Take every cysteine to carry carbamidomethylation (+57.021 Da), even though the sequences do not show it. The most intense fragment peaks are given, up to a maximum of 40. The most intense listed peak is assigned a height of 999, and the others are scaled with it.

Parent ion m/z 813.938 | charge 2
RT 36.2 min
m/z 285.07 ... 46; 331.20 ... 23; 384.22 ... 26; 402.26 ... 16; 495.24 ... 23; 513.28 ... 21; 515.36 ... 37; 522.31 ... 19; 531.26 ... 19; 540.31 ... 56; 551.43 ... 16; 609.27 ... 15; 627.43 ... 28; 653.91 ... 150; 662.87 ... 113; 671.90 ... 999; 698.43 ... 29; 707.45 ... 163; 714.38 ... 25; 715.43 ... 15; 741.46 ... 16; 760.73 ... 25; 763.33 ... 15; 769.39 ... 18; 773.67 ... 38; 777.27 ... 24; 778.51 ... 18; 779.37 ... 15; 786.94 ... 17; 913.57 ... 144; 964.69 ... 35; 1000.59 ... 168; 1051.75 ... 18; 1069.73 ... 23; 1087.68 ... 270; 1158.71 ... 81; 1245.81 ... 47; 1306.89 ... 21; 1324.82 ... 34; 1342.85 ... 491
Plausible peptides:
1) AAAAPSASSTPTVIASPK, 0.99
Modified residues: none
Molecular formula: C70H119N19O25
Bond coverage: 10 of 17
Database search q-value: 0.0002
Protein match: Gamma-aminobutyric acid receptor subunit alpha-3 (Gabra3, P20236)
Location: 419-436
Assigned peaks: 285.07 -> b(4)+, 331.20 -> y(3)+, 384.22 -> y(4)-H2O+, 402.26 -> y(4)+, 515.36 -> y(5)+, 522.31 -> b(7)-H2O+, 540.31 -> b(7)+, 627.43 -> b(8)+, 662.87 -> y(14)-H2O++, 671.90 -> y(14)++, 707.45 -> y(15)++, 714.38 -> b(9)+, 913.57 -> y(9)+, 1000.59 -> y(10)+, 1069.73 -> y(11)-H2O+, 1087.68 -> y(11)+, 1158.71 -> y(12)+, 1245.81 -> y(13)+, 1324.82 -> y(14)-H2O+, 1342.85 -> y(14)+

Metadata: The protease here was trypsin. The fragment scans are low resolution (about ±0.5 m/z).